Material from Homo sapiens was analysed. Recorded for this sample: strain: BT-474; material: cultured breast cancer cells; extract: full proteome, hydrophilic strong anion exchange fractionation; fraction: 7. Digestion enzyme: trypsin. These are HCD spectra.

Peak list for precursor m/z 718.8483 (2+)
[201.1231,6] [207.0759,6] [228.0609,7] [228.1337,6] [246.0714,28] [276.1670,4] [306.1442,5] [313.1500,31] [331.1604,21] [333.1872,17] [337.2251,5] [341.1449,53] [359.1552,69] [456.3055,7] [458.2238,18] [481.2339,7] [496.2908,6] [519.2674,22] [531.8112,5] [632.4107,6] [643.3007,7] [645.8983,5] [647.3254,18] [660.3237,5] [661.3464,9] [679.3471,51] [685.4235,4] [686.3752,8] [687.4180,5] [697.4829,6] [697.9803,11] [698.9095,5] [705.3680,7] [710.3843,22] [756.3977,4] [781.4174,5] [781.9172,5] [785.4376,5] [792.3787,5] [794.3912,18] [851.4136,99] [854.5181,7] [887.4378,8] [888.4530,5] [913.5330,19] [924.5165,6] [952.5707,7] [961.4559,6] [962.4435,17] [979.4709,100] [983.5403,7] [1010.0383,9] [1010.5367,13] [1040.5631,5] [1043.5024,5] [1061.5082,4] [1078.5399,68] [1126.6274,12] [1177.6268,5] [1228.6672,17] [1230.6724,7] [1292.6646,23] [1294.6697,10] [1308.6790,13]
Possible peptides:
* (+43.01)-DSIVQGFQWGTR [0.99]
Mods: carbamylation on the N-terminus
Formula: C63H93N19O20
Monoisotopic mass: 1435.6844 Da
Explained intensity: 59%
Protein match: 116 kDa U5 small nuclear ribonucleoprotein component (EFTUD2, Q15029)
Protein's organism: Homo sapiens
Observed mass: 1435.682 Da
Ions assigned:
[201.1231,6][int SI] [207.0759,6][unassigned] [228.0609,7][b2-H2O] [228.1337,6][int VQ] [246.0714,28][b2] [276.1670,4][y2] [306.1442,5][unassigned] [313.1500,31][unassigned] [331.1604,21][a3] [333.1872,17][y3] [337.2251,5][unassigned] [341.1449,53][b3-H2O] [359.1552,69][b3] [456.3055,7][unassigned] [458.2238,18][b4] [481.2339,7][y8-H2O²⁺] [496.2908,6][unassigned] [519.2674,22][y4] [531.8112,5][unassigned] [632.4107,6][unassigned] [643.3007,7][b6] [645.8983,5][unassigned] [647.3254,18][y5] [660.3237,5][unassigned] [661.3464,9][unassigned] [679.3471,51][unassigned] [685.4235,4][unassigned] [686.3752,8][unassigned] [687.4180,5][unassigned] [697.4829,6][unassigned] [697.9803,11][unassigned] [698.9095,5][unassigned] [705.3680,7][unassigned] [710.3843,22][unassigned] [756.3977,4][unassigned] [781.4174,5][unassigned] [781.9172,5][unassigned] [785.4376,5][unassigned] [792.3787,5][unassigned] [794.3912,18][y6] [851.4136,99][y7] [854.5181,7][unassigned] [887.4378,8][unassigned] [888.4530,5][unassigned] [913.5330,19][unassigned] [924.5165,6][unassigned] [952.5707,7][unassigned] [961.4559,6][y8-H2O] [962.4435,17][y8-NH3] [979.4709,100][y8] [983.5403,7][unassigned] [1010.0383,9][unassigned] [1010.5367,13][unassigned] [1040.5631,5][unassigned] [1043.5024,5][unassigned] [1061.5082,4][y9-NH3] [1078.5399,68][y9] [1126.6274,12][unassigned] [1177.6268,5][unassigned] [1228.6672,17][unassigned] [1230.6724,7][unassigned] [1292.6646,23][unassigned] [1294.6697,10][unassigned] [1308.6790,13][unassigned]